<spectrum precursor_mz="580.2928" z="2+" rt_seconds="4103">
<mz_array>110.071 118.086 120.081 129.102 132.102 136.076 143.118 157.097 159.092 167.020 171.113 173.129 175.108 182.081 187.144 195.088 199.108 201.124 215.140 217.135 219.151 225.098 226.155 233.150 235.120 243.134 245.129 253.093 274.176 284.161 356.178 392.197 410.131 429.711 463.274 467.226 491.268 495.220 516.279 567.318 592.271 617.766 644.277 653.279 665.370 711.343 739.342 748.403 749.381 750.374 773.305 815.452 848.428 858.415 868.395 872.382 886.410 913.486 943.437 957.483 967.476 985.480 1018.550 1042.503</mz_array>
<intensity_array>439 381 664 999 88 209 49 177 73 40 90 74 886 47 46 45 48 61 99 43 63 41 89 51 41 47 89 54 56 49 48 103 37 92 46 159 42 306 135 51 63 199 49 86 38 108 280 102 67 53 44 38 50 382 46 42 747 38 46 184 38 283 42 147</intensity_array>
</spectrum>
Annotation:
118.086  y1
175.108  y2
274.176  y3
665.370  y6
243.134  b2
495.220  b4
592.271  b5
739.342  b6
886.410  b7
985.480  b8
1042.503  b9
157.097  y2-H2O
868.395  b7-H2O
967.476  b8-H2O
215.140  a2
467.226  a4
711.343  a6
858.415  a7
957.483  a8
217.135  internal PF-CO
225.098  internal DH-CO
235.120  internal HP
245.129  internal PF
253.093  internal DH
392.197  internal PFF
491.268  internal PFFV
110.071  Imm-H
120.081  Imm-F
Leading candidate: LEDHPFFVGV [confident, 99%]
Calculated monoisotopic mass: 1158.5710 Da | Cleavages seen: 7 of 9 | Source protein: CTP synthase 1 (CTPS1, P17812) | Location: 514-523 | Measured neutral mass: 1158.571 Da | Order not fixed by the main ion series: L1-E2, D3-H4

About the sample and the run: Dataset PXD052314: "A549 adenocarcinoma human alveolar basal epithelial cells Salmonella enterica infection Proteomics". Species in the dataset: Escherichia coli and Homo sapiens. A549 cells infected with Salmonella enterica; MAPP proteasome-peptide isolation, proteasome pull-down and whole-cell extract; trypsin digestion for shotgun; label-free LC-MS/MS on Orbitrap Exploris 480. Experimental condition: strain: A549; material: cells. No digest: the peptides were measured without adding a protease. Data were collected with HCD fragmentation on Orbitrap Exploris 480.